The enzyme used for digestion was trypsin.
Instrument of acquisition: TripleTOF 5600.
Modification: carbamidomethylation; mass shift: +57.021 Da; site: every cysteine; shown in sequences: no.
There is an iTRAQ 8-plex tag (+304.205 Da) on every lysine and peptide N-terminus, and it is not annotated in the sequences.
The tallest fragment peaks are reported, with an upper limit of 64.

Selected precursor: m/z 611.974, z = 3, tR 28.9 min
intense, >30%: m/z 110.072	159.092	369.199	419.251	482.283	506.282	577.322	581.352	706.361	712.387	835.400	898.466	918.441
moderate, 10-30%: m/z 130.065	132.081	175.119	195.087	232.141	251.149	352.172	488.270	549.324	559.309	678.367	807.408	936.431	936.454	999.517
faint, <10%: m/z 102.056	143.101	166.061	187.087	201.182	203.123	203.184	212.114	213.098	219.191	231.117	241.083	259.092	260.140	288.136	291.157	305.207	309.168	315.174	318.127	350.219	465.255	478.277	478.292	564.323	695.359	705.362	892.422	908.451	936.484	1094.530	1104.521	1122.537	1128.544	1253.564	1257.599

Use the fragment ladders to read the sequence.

Precursor at m/z 611.974 and 3+, hence neutral mass 1832.900 Da.

The y series goes from the C-terminus, and its starting value is water plus a proton (19.018):
y1 175.119: +156.101 = R
y2 232.141: +57.022 = G
y3 369.199: +137.058 = H
y4 482.283: +113.084 = L/I
y5 581.352: +99.069 = V
y6 712.387: +131.035 = M
y7 898.466: +186.079 = W
y8 999.517: +101.051 = T
y9 1128.544: +129.027 = E
y10 1257.599: +129.055 = E
Taking the last y ion from MH+ leaves 576.31 = an unresolved gap

b series read N-terminus first; origin at a proton (1.007):
b1 419.251: +418.244 = N with the terminal +304.21
b2 506.282: +87.031 = S
b3 577.322: +71.040 = A
b4 706.361: +129.039 = E
b5 835.400: +129.039 = E
b6 936.454: +101.054 = T
b7 1122.537: +186.083 = W
b8 1253.564: +131.027 = M

The match is NSAEETWMVIHGR (calculated mass 1832.915 Da). Note that the steps do not separate L from I.

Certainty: 0.99
Interpreted peaks: 159.092 (immonium W), 712.387 (y6), 581.352 (y5), 482.283 (y4), 706.361 (b4), 835.400 (b5), 419.251 (b1), 577.322 (b3), 506.282 (b2), 110.072 (immonium H), 369.199 (y3), 918.441 (b6-H2O), 898.466 (y7), 936.454 (b6), 352.172 (y3-NH3), 488.270 (b2-H2O), 232.141 (y2), 175.119 (y1), 195.087 (int HG), 559.309 (b3-H2O), 999.517 (y8), 678.367 (a4), 251.149 (int IH), 549.324 (a3), 807.408 (a5), 1104.521 (b7-H2O), 478.292 (a2), 102.056 (immonium E), 465.255 (y4-NH3), 350.219 (int VIH), 231.117 (int MV), 318.127 (int WM), 1122.537 (b7), 1257.599 (y10), 564.323 (y5-NH3), 241.083 (int EE-H2O), 695.359 (y6-NH3), 259.092 (int EE), 1253.564 (b8), 1128.544 (y9), 1094.530 (a7)